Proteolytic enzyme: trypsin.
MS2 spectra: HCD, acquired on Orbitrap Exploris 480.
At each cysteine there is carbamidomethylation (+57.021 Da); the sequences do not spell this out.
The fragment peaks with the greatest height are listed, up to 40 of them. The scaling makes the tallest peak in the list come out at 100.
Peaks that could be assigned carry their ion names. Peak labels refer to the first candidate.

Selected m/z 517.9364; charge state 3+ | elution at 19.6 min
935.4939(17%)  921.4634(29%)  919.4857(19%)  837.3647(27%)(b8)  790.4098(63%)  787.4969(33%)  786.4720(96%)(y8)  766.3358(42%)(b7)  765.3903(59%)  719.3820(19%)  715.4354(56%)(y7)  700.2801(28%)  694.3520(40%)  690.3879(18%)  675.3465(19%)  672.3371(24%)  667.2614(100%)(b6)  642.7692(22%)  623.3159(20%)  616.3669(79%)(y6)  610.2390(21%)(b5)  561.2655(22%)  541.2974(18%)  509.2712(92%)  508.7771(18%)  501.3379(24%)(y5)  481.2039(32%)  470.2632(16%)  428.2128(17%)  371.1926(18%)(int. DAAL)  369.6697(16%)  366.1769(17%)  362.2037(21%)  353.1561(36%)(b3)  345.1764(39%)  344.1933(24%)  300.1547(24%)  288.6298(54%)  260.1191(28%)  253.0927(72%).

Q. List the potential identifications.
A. HNTPCGVAVDAALVK [almost certain]
Probable second peptide in the scan: DHLDYHKDMEDYFQSK (4+, m/z 518.48): 253.0927 -> b2 | 362.2037 -> y3 | 366.1769 -> b3 | 481.2039 -> b4 | 509.2712 -> y4 | 672.3371 -> y5